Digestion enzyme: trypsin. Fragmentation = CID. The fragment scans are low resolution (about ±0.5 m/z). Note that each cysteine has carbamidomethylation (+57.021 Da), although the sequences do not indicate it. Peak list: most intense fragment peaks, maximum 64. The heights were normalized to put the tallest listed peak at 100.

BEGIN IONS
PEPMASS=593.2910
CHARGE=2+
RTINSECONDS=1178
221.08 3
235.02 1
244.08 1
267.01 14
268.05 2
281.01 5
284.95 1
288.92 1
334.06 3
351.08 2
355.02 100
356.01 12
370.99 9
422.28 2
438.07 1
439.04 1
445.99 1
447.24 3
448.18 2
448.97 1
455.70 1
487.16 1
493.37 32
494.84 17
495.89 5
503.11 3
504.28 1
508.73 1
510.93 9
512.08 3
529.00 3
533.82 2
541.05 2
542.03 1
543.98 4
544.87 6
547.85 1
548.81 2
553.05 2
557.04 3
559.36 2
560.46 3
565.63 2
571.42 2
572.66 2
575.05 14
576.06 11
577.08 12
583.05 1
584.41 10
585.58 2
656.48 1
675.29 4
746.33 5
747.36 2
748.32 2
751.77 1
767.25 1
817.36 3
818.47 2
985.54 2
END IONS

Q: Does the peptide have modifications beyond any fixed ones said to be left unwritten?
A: No modifications to list.

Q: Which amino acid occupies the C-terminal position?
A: The residue is lysine (K).

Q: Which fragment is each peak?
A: 560.46: y6, 675.29: y7 +D, 746.33: y8 +A, 817.36: y9 +A, 493.37: y11 2+ +PA, 529.00: y12 2+ +A, 510.93: b6, 351.08: b4-H2O, 422.28: b5-H2O, 584.41: prec-H2O 2+, 512.08: b6 M+1, 747.36: y8 M+1, 818.47: y9 M+1

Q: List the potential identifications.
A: EAPAAADASSAPK [very strong]